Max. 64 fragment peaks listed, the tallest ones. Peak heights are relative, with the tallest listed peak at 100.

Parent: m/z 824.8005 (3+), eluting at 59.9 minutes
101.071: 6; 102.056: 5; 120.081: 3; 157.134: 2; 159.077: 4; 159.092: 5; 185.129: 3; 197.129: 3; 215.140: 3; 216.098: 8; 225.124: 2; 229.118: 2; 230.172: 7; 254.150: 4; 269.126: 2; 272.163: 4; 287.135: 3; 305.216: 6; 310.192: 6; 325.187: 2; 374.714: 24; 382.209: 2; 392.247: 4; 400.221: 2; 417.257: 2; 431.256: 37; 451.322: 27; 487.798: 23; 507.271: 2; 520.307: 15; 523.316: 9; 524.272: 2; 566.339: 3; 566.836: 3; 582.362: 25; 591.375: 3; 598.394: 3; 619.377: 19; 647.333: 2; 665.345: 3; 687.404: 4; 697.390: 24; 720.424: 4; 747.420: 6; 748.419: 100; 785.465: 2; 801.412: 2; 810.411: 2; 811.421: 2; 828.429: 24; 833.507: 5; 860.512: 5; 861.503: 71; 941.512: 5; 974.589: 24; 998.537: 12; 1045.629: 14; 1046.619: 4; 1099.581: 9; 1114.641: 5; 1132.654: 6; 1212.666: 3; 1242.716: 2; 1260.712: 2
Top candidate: [+304.2071]-SQVEILASQLTGLMDMK[+304.2071]
P(correct): 99%
Mass error: +7.0 ppm
Backbone bonds with an ion: 16 of 16
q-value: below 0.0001
Protein match: Sortilin-related receptor (Sorl1, O88307)
Protein's organism: Mus musculus
Measured neutral mass: 2471.380 Da
Stretches of unproven order: none
Marked peaks: {"b4": 748.42, "b5": 861.50, "y1": 451.32, "y2": 582.36, "y4": 828.43, "y3": 697.39, "b6": 974.59, "b3": 619.38, "b2": 520.31, "b7": 1045.63, "y6": 998.54, "y7": 1099.58, "internal SQ": 216.10, "intact tag": 305.22, "imm. Q": 101.07, "b8": 1132.65, "b8-H2O": 1114.64, "imm. E": 102.06, "y5": 941.51, "a5": 833.51, "internal LAS": 272.16, "a4": 720.42, "b1": 392.25, "internal LAS-H2O": 254.15, "internal AS": 159.08, "a3": 591.38, "internal LA": 185.13, "internal LT": 215.14, "y8": 1212.67, "internal LT-H2O": 197.13, "internal ASQ": 287.14, "internal ASQ-H2O": 269.13, "b9-H2O": 1242.72, "b9": 1260.71, "internal LASQ": 400.22, "y4-H2O": 810.41, "internal LA-CO": 157.13, "internal VE": 229.12}

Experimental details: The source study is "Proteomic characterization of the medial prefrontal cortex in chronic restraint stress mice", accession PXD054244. The material is from Mus musculus. Recorded for this sample: material: medial prefrontal cortex. The proteins had been digested by trypsin. Data acquired on Orbitrap Fusion Lumos.